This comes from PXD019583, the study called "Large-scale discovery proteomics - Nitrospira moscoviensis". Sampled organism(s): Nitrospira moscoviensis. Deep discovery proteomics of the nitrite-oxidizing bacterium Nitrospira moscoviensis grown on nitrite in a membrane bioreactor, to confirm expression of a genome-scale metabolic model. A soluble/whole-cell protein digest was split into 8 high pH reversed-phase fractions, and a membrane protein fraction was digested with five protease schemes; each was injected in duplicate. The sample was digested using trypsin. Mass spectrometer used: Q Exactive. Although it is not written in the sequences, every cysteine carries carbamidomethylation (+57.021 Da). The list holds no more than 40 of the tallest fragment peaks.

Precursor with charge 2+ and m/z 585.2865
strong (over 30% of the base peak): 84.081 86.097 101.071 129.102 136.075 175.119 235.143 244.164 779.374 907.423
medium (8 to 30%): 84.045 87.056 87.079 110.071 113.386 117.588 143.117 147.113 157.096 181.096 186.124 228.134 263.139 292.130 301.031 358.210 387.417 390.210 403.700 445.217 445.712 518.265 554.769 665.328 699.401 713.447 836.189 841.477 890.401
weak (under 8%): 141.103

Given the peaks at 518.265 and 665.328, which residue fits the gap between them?
The peaks are 147.063 apart, matching phenylalanine (F) with residue mass 147.068.

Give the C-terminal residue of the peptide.
R = arginine.

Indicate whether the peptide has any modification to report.
No.

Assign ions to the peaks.
136.075 → Y immonium
235.143 → a2
175.119 → y1
779.374 → y6
907.423 → y7
101.071 → Q immonium
390.210 → y3
518.265 → y4
665.328 → y5
84.045 → Q-NH3 immonium
890.401 → y7-NH3
445.712 → y7-NH3++
292.130 → internal YQ
263.139 → b2
87.056 → N immonium
445.217 → y7-H2O++

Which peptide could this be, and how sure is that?
VYQNFQSQR
Estimated confidence: 99%

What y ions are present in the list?
y1, y3, y4, y5, y6 and y7.

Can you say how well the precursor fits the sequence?
From the calculated m/z, 585.2885, an error of -3.5 ppm follows.

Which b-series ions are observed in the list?
b2.